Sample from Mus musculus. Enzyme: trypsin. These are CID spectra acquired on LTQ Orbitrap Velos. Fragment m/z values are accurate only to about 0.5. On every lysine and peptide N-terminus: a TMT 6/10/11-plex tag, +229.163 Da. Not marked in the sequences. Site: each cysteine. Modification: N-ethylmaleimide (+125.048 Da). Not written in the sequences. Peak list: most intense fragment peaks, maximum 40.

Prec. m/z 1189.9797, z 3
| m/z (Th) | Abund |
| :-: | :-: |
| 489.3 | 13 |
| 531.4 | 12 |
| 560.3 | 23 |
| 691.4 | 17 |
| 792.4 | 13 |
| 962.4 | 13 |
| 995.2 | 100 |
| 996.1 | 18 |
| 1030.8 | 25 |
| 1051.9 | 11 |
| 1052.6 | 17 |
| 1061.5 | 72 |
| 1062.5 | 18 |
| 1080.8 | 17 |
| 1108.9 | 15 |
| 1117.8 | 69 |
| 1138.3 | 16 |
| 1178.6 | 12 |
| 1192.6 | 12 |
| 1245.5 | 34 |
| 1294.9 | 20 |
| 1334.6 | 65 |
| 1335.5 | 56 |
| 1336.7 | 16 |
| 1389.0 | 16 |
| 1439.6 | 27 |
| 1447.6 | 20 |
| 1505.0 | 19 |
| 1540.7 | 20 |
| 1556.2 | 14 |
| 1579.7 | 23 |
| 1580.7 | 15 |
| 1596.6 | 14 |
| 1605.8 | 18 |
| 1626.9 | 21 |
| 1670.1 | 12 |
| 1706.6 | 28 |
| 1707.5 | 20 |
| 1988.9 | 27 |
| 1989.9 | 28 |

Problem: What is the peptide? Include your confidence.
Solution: STAAMTSTVLTNTAPSKLPSNSVYAGTVPSR
P(correct): 99%

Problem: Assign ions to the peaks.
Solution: 489.3 [b3+], 560.3 [b4+], 691.4 [b5+], 792.4 [b6+], 962.4 [b8-H2O+], 995.2 [y17++], 1030.8 [y18++], 1052.6 [b17-NH3++ or b17-H2O++], 1061.5 [b17++ or b9-H2O+], 1080.8 [y19++], 1108.9 [b18-H2O++ or b18-NH3++], 1117.8 [b18++], 1138.3 [y20++], 1192.6 [b10+], 1245.5 [y22++], 1294.9 [y23++], 1334.6 [y13+], 1335.5 [y13+ isotope], 1389.0 [y25++], 1439.6 [y26++], 1447.6 [y14+], 1505.0 [y27++], 1540.7 [y28++], 1556.2 [b27++], 1579.7 [b14+], 1580.7 [b14+ isotope], 1596.6 [b28-H2O++], 1605.8 [b28++], 1988.9 [y17+], 1989.9 [y17+ isotope]

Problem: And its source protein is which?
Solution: Mitochondrial antiviral-signaling protein (Mavs, Q8VCF0), residues 309 to 339.

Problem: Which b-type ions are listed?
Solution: b3, b4, b5, b6, b10, b14, b18, b27 and b28.